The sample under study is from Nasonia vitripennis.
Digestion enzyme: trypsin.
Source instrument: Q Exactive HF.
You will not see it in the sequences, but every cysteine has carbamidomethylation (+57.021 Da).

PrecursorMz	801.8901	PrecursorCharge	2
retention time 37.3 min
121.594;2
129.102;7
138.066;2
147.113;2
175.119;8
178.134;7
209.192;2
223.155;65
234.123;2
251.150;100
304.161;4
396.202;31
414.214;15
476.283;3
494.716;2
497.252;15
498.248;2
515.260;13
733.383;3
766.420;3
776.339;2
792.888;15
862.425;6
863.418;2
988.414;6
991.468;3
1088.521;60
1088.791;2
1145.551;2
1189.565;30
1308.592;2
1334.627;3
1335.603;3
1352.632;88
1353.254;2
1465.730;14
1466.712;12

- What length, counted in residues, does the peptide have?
  13 residues in total.

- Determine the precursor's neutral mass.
  Take the m/z, subtract 1.00728, multiply what remains by 2, and you get 1601.766 Da.

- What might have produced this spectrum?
  HLYTPEEQELTSR
Match confidence: secure, 99%
Other candidates: none close

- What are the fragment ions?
  y1+ at 175.119; a2+ at 223.155; b2+ at 251.150; b3-H2O+ at 396.202; b3+ at 414.214; y4+ at 476.283; b4-H2O+ at 497.252; b4+ at 515.260; y6+ at 733.383; p-H2O++ at 792.888; y7+ at 862.425; y8+ at 991.468; y9+ at 1088.521; y10+ at 1189.565; y11-H2O+ at 1334.627; y11-NH3+ at 1335.603; y11+ at 1352.632